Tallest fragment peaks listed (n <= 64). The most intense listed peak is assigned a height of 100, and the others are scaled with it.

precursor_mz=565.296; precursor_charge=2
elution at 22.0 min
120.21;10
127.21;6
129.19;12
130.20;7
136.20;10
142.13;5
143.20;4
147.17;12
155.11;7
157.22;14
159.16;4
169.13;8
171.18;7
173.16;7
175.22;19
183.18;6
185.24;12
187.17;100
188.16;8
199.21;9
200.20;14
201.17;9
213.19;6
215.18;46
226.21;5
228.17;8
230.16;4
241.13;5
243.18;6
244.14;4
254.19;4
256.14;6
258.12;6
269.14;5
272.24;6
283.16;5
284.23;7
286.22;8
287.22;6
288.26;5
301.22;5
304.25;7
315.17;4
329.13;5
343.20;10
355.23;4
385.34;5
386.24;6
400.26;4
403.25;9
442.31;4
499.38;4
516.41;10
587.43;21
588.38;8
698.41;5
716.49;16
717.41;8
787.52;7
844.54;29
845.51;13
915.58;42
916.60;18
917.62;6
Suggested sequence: DVAGAEALVER
Probability: 99%
Mods: none | Formula: C47H80N14O18 | Theoretical neutral mass: 1128.5775 Da | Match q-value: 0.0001 | Protein match: Spectrin alpha chain isoform X1 (551291, A0A7M7IGA1) | Species: Apis mellifera
Fragment assignments:
157.22  y1-H2O
175.22  y1
187.17  a2
215.18  b2
286.22  b3
304.25  y2
315.17  a4
343.20  b4
403.25  y3
516.41  y4
587.43  y5
588.38  y5 isotope
698.41  y6-H2O
716.49  y6
717.41  y6 isotope
787.52  y7
844.54  y8
845.51  y8 isotope
915.58  y9
916.60  y9 isotope

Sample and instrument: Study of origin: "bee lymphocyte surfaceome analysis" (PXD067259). The origin of the sample is Apis mellifera. Recorded for this sample: material: hemocytes; extract: cell-surface tryptic shaving peptides. Digestion: trypsin. Peptides were fragmented with HCD and the spectra were recorded on Orbitrap Exploris 240. Fragment tolerance: 0.5 m/z.